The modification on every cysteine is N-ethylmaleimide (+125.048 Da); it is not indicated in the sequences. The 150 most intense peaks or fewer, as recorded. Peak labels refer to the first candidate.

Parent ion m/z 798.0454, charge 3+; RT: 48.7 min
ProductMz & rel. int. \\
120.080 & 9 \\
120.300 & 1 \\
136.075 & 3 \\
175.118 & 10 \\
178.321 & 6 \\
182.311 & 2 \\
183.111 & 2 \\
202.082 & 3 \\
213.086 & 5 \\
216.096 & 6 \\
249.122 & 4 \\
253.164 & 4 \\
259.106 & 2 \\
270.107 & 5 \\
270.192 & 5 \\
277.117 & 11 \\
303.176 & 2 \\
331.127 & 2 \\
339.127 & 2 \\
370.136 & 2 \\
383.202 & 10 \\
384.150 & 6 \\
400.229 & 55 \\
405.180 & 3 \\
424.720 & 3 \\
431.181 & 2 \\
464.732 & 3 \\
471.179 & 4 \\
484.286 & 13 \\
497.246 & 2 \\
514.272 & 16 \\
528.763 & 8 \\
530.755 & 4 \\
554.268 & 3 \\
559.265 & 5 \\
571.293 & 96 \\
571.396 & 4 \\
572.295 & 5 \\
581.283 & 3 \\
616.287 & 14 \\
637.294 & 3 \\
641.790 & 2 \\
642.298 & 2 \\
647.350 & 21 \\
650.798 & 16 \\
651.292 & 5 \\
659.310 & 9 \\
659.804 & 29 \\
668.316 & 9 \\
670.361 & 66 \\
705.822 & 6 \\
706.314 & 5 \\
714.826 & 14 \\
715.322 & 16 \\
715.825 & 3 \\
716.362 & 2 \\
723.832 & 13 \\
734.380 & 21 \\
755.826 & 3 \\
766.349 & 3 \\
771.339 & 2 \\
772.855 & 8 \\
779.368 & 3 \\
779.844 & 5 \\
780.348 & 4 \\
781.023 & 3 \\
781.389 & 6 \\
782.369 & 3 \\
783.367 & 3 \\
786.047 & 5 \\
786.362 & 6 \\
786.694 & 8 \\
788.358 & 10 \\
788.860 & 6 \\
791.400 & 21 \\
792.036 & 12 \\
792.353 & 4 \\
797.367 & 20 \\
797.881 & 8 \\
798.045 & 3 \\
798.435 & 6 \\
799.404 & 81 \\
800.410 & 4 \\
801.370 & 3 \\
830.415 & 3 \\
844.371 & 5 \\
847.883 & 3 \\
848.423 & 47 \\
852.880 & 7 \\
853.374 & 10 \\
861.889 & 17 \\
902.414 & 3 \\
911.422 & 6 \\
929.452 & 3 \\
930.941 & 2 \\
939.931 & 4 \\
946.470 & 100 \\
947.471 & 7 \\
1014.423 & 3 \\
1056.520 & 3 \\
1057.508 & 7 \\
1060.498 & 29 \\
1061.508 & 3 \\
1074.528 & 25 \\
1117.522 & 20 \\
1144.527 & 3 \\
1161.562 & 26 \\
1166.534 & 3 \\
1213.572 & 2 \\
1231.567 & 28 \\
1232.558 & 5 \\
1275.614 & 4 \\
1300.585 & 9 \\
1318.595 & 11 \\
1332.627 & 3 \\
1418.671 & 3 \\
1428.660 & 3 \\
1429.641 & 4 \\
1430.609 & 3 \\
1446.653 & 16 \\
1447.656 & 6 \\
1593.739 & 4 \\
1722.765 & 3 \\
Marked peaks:
y1 175.118
y2 303.176
y3 400.229
y4 514.272
y5 571.293
y6 670.361
y8 946.470
y9 1074.528
y10 1161.562
y10^2 581.283
y11 1275.614
y12 1332.627
y14^2 772.855
y15^2 801.370
b2 270.192
b4 484.286
b5 647.350
b6 734.380
b7 791.400
b8 848.423
b8^2 424.720
b10 1060.498
b10^2 530.755
b11 1117.522
b11^2 559.265
b12 1231.567
b12^2 616.287
b13 1318.595
b13^2 659.804
b14 1446.653
b14^2 723.832
b16 1722.765
b16^2 861.889
b17^2 911.422
b18^2 939.931
y3-NH3 383.202
y4-NH3 497.246
y5-NH3 554.268
y7-H2O 781.389
y7-NH3 782.369
y8-NH3 929.452
y9-H2O 1056.520
y9-NH3 1057.508
y9-H2O^2 528.763
y10-NH3 1144.527
y15-H2O^2 792.353
b2-NH3 253.164
b8-H2O 830.415
b9-NH3^2 464.732
b13-H2O 1300.585
b13-H2O^2 650.798
b14-NH3 1429.641
b14-H2O^2 714.826
b14-NH3^2 715.322
b15-H2O^2 788.358
b16-H2O^2 852.880
b16-NH3^2 853.374
b17-H2O^2 902.414
parent-H2O^3 792.036
parent^3 798.045
int. NS 202.082
int. PD 213.086
int. SQ 216.096
int. FE-CO 249.122
int. FE-H2O 259.106
int. GPD 270.107
int. FE 277.117
int. PDGN 384.150
int. PDGNS 471.179
imm(F) 120.080
imm(Y) 136.075
y5+i 572.295
b14-NH3^2+i 715.825
y7-NH3+i 783.367
b15-H2O^2+i 788.860
y8+i 947.471
b10+i 1061.508
b14+i 1447.656
Hits:
* LRVDYSGGPDGNSQFEVGNPQR | 99%
Modified residues: none | Chemical formula: C101H154N32O36 | Calculated mass: 2391.1203 Da | Intensity explained: 79% | Backbone bonds with an ion: 17 of 21 | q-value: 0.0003 | Order not fixed by the main ion series: L1-R2, V3-D4, P9-D10, F15-E16

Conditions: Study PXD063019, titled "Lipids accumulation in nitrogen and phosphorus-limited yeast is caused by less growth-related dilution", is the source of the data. Organisms in this study: Yarrowia lipolytica and Rhodotorula toruloides. Sample details: strain: IFO0880; material: cells; method: label-free data-dependent acquisition, Orbitrap Fusion Lumos. Enzyme used for proteolysis: trypsin. Precursor fragmentation: HCD.